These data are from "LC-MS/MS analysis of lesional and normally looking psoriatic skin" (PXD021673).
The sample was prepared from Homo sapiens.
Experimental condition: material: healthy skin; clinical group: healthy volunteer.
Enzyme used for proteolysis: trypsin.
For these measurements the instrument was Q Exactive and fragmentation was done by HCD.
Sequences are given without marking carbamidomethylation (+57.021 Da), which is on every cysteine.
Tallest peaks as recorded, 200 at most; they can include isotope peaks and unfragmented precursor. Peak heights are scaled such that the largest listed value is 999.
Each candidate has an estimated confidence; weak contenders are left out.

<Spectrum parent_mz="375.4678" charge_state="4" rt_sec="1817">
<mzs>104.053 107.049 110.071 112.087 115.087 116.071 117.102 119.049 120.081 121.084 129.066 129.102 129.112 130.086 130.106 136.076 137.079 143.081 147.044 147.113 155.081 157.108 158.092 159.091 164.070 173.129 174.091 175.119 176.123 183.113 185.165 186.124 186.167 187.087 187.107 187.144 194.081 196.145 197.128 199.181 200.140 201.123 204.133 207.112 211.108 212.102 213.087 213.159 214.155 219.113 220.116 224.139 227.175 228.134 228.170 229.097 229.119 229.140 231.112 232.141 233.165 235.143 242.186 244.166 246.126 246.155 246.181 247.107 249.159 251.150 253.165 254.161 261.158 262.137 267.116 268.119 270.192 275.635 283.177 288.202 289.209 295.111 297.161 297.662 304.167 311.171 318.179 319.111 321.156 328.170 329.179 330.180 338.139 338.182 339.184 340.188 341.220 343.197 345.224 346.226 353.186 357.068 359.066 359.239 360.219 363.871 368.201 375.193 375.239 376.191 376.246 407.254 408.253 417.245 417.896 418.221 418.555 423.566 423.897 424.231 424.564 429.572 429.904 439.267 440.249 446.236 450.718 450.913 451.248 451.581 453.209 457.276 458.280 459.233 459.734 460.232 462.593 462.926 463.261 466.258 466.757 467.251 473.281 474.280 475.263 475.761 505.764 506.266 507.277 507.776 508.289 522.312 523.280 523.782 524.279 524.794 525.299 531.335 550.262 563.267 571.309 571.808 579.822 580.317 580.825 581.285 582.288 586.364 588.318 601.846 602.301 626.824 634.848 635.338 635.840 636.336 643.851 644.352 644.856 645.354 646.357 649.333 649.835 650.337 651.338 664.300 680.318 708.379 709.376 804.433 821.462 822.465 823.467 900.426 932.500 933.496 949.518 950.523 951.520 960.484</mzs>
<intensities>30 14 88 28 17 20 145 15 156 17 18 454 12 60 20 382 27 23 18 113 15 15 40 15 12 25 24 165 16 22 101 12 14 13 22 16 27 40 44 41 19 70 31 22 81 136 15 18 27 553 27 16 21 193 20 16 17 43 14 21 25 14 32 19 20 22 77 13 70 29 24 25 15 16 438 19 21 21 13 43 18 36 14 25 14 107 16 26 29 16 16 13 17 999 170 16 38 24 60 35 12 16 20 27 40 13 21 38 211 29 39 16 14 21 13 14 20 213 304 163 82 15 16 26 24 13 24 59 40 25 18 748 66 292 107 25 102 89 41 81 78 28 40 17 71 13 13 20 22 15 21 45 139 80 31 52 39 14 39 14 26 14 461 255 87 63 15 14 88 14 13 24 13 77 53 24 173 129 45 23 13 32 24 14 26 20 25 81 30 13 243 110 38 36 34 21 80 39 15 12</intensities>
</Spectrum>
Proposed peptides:
1) IVQLKPRNPDYR, confident
PTMs: none
Calculated monoisotopic mass: 1497.8416 Da
Precursor error: +0.3 ppm
Intensity explained: 33%
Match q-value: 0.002
From protein: Desmoplakin (DSP, P15924)
Protein positions: 445-456
Neutral mass: 1497.842 Da
Order not shown by the fragments: P6-R7
Labelled peaks: 338.182 is y2 | 579.822 is y9++ | 136.076 is imm. Y | 459.233 is y7++ | 643.851 is y10++ | 339.184 is y2 iso1 | 175.119 is y1 | 523.280 is y8++ | 644.352 is y10++ iso1 | 459.734 is y7++ iso1 | 462.593 is y11+++ | 185.165 is a2 | 462.926 is y11+++ iso1 | 523.782 is y8++ iso1 | 635.338 is y10-NH3++ | 635.840 is y10-NH3++ iso1 | 644.856 is y10++ iso2 | 463.261 is y11+++ iso2 | 158.092 is y1-NH3 | 550.262 is y4 | 341.220 is b3 | 900.426 is y7-NH3 | 524.279 is y8++ iso2 | 321.156 is y2-NH3 | 112.087 is imm. R-NH3 | 137.079 is imm. Y iso1 | 571.309 is y9-NH3++ | 460.232 is y7++ iso2 | 450.718 is y7-NH3++ | 645.354 is y10++ iso3 | 275.635 is y4++ | 368.201 is int PRN | 664.300 is y5 | 453.209 is y3 | 213.159 is b2 | 340.188 is y2 iso2 | 176.123 is y1 iso1 | 429.904 is y10+++ iso1 | 157.108 is y1-H2O | 429.572 is y10+++ | 186.167 is a2 iso1 | 571.808 is y9-NH3++ iso1 | 634.848 is y10-H2O++ | 129.112 is imm. R